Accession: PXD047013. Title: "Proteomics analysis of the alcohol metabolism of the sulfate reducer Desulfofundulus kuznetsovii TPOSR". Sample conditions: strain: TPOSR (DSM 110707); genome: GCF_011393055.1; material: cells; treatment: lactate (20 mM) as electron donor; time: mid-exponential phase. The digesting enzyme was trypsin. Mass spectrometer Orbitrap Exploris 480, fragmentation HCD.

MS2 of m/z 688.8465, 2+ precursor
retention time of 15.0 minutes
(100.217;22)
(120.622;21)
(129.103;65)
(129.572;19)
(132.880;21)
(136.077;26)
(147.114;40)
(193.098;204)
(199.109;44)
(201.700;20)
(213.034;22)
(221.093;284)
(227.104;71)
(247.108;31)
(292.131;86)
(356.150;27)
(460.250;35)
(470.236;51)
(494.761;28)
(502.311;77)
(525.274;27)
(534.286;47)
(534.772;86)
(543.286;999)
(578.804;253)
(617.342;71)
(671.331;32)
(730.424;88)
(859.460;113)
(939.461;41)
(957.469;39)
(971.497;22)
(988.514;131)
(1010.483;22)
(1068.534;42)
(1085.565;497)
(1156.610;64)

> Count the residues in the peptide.
Its length is 12 residues.

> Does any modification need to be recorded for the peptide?
No modifications to list.

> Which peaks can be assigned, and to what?
129.103 is y1-H2O, 136.077 is Y immonium, 147.114 is y1, 193.098 is a2, 199.109 is internal PE-CO, 221.093 is b2, 227.104 is internal PE, 292.131 is b3, 356.150 is internal PEE, 494.761 is y8++, 502.311 is y4, 534.286 is y9-H2O++, 534.772 is y9-NH3++, 543.286 is y9++, 578.804 is y10++, 617.342 is y5, 730.424 is y6, 859.460 is y7, 971.497 is y8-NH3, 988.514 is y8, 1068.534 is y9-NH3, 1085.565 is y9, 1156.610 is y10

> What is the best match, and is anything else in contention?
{"GYAPEEIDRAQK": 0.99}

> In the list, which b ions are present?
b2 and b3.

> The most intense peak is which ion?
Assignment for m/z 543.286: y9++, i.e. the last 9 residues (PEEIDRAQK), charge 2+.

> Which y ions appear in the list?
y1, y4, y5, y6, y7, y8, y9 and y10.